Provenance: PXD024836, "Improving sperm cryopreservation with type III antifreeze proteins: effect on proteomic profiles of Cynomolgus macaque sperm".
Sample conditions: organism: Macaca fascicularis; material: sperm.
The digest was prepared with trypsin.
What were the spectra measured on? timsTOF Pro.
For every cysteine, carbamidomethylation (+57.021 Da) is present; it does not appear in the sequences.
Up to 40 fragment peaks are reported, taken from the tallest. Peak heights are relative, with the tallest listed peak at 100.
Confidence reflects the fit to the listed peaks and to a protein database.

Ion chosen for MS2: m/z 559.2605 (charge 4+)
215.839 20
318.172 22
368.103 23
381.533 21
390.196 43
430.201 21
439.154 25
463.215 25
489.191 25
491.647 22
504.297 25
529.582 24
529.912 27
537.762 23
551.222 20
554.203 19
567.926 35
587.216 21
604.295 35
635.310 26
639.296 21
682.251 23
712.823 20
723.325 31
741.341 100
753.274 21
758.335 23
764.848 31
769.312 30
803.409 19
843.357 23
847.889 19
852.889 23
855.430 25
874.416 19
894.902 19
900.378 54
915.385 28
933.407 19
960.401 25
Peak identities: y(3)+ 390.196 | y(5)+ 604.295 | y(6)+ 741.341 | y(12)++ 764.848
Interpretation: VAYSLN(+0.98)GHEFNFIHDVNEK
ID confidence: 35%
Lower-ranked matches: VAYSLNGHEFN(+0.98)FIHDVNEK (prob. 5%)
Positional isomers that this scan does not fully resolve.
Neutral mass: 2233.013 Da